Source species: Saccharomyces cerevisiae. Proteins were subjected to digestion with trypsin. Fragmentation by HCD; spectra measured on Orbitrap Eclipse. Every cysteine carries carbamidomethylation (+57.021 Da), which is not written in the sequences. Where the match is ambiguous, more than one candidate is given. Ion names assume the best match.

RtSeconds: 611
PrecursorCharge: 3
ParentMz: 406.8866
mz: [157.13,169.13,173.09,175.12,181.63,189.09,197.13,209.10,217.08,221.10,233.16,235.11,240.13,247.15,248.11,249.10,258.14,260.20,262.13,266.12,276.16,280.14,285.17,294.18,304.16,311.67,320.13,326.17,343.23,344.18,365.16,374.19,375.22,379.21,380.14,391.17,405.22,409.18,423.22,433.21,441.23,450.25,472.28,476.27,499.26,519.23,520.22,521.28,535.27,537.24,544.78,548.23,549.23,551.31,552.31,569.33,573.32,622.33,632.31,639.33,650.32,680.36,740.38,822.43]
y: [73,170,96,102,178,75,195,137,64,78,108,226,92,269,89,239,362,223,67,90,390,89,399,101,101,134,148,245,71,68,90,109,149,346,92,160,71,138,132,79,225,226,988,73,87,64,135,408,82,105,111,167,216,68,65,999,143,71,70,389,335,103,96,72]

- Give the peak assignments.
  internal PV-28 at 169.13; internal PV at 197.13; internal HA at 209.10; y2-18 at 258.14; internal QH at 266.12; y2 at 276.16; internal HAA at 280.14; y5^2 at 285.17; internal PPV at 294.18; internal PVE at 326.17; b7^2 at 374.19; y3 at 375.22; b3 at 379.21; internal HAAE at 409.18; internal EPPV at 423.22; b4 at 450.25; y4 at 472.28; b5 at 521.28; y5-18 at 551.31; y5 at 569.33; a6 at 622.33; b6-18 at 632.31; b6 at 650.32; y6-18 at 680.36; y8-18 at 822.43

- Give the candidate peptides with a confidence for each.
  {"LQHAAEPPVEK": "99%"}

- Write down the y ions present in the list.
  y2, y3, y4 and y5.